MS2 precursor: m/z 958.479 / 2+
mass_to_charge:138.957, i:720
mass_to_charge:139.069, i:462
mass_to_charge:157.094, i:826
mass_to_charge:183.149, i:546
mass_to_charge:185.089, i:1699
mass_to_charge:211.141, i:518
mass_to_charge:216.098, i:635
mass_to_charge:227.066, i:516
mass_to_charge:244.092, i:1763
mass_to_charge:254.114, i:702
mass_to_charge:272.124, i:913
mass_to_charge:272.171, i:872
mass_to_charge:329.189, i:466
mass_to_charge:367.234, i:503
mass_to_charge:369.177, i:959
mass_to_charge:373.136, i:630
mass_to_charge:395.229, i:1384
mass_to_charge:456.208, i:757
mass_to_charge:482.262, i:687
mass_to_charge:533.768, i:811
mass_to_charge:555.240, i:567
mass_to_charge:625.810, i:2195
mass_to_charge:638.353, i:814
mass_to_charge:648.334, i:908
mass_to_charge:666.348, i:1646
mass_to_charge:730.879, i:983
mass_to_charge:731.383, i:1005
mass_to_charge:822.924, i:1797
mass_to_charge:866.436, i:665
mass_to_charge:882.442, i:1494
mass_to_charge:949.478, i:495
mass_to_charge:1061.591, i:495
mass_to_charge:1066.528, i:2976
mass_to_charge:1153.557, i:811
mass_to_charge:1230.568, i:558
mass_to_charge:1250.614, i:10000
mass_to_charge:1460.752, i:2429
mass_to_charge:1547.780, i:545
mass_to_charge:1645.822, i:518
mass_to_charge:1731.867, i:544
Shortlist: {"SPSPSPLPSPSPGSGPSAGPR": "99%"}
Share of listed intensity explained: 81%
Bond coverage: 10 of 20
From protein: SH3 and multiple ankyrin repeat domains protein 3 (Shank3, Q4ACU6)
Observed mass: 1914.943 Da
Assigned peaks:
y_2	272.171
y_3	329.189
y_10	882.442
y_12	1066.528
y_12^2	533.768
y_13	1153.557
y_14	1250.614
y_14^2	625.810
y_16	1460.752
y_16^2	730.879
y_17	1547.780
y_18^2	822.924
y_19	1731.867
y_19^2	866.436
b_2	185.089
b_3	272.124
b_4	369.177
b_5	456.208
b_7	666.348
b_3-18	254.114
b_7-18	648.334
a_7	638.353
p-18^2	949.478
int. SAG	216.098
int. PSPL	395.229
y_16^2+i	731.383

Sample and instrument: The sample was obtained from Mus musculus. Conditions of this sample: genotype: wild type. The sample was digested using trypsin. The spectra come from Q Exactive Plus, and fragmentation was by HCD.